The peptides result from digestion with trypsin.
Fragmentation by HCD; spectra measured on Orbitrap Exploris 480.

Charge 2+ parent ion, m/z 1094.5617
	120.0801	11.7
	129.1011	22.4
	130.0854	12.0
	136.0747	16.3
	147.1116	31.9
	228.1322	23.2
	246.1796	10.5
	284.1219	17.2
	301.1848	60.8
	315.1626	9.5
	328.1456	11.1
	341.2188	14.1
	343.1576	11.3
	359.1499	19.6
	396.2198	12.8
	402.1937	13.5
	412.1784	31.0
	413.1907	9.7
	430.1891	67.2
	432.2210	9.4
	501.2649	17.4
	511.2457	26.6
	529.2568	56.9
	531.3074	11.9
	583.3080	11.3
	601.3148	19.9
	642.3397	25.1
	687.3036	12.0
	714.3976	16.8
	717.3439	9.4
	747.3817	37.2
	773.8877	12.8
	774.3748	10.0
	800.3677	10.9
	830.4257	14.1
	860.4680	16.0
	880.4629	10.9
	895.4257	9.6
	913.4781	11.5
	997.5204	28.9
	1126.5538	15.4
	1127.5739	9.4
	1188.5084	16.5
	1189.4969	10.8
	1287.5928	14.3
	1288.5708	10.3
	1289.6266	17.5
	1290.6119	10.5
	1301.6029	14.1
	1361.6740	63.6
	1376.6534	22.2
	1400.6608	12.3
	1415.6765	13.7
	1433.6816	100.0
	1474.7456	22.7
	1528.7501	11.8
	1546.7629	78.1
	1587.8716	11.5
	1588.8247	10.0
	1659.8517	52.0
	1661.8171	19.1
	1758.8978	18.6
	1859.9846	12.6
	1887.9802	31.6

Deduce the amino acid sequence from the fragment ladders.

The 2+ precursor ion, m/z 1094.5617, has neutral mass 2187.109 Da.

y series from the C-terminal end, starting value H2O + H+ (19.018):
y1 147.1116: +128.0938 = K
y2 246.1796: +99.0680 = V
y 531.3074: +285.1278 = a gap that may be E + R, or V + W (this step gives no order)
y 747.3817: +216.0743 = a gap that may be D + T, or E + S (this step gives no order)
y 860.4680: +113.0863 = L/I
y 997.5204: +137.0524 = H
y 1126.5538: +129.0334 = E
y 1289.6266: +163.0728 = Y
y 1376.6534: +87.0268 = S
y 1433.6816: +57.0282 = G
y 1546.7629: +113.0813 = L/I
y 1659.8517: +113.0888 = L/I
Taking the last y ion from MH+ leaves 528.26 = a gap, left open

b series | from N-terminus | start H+ (1.007):
b 359.1499: +358.1426 = a gap, left open
b 430.1891: +71.0392 = A
b 529.2568: +99.0677 = V
b 642.3397: +113.0829 = L/I
b 1528.7501: +886.4104 = a gap, left open

Joining the ladders at b 1528.7501 and y 747.3817: 87.01 = S
Joining the ladders at b 1528.7501 and y 531.3074: 129.07 = E

These singly charged ions give only part of the sequence: [gap 358.1426]AVLLGSYEHLSE[gap 285.1278]VK. L stands for leucine or isoleucine, which have the same mass.

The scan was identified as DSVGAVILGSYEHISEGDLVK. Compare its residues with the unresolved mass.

- DSVG: calculated 358.149, observed 358.1426
- GDL: calculated 285.132, observed 285.1278
Its calculated mass is 2187.106 Da, and the precursor gives 2187.109.

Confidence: 99%
Peak annotations: 1433.6816 is y13, 1546.7629 is y14, 430.1891 is b5, 529.2568 is b6, 1659.8517 is y15, 747.3817 is y7, 147.1116 is y1, 412.1784 is b5-H2O, 997.5204 is y9, 511.2457 is b6-H2O, 642.3397 is b7, 228.1322 is VGA internal, 129.1011 is y1-H2O, 1376.6534 is y12, 359.1499 is b4, 1758.8978 is y16, 1289.6266 is y11, 501.2649 is a6, 284.1219 is b3-H2O, 136.0747 is imm Y, 860.4680 is y8, 1126.5538 is y10, 830.4257 is y15(2+), 1415.6765 is y13-H2O, 402.1937 is a5, 773.8877 is y14(2+), 130.0854 is y1-NH3, 531.3074 is y5, 1528.7501 is b15, 246.1796 is y2, 315.1626 is SVGA internal, 717.3439 is y13(2+)